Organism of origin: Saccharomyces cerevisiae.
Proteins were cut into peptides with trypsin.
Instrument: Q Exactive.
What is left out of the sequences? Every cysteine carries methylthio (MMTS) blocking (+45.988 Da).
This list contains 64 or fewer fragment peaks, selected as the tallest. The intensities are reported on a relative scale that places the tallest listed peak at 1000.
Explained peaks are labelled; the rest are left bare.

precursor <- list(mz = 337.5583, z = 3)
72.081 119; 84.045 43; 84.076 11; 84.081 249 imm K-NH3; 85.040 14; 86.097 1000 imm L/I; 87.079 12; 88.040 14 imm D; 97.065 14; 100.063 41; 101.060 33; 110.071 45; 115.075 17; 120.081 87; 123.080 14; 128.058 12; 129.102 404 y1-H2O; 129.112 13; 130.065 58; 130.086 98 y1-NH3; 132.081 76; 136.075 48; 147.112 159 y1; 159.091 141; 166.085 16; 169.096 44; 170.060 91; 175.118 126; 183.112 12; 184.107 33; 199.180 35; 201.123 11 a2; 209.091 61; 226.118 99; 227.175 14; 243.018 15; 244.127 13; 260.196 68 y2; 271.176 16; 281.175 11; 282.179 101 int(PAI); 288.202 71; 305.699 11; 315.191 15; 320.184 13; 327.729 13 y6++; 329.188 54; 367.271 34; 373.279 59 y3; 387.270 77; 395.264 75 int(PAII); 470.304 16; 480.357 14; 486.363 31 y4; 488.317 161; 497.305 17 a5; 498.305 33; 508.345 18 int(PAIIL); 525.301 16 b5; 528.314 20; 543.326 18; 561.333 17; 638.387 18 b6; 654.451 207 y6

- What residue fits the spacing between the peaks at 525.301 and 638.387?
  A difference of 113.086 is observed; it matches leucine or isoleucine (L/I), residue mass 113.084.

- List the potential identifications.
  LDKPAIILK (near certain, 99%)

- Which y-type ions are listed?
  y1, y2, y3, y4 and y6.

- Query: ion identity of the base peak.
  The m/z 86.097 peak is imm L/I, meaning the immonium ion of leucine or isoleucine.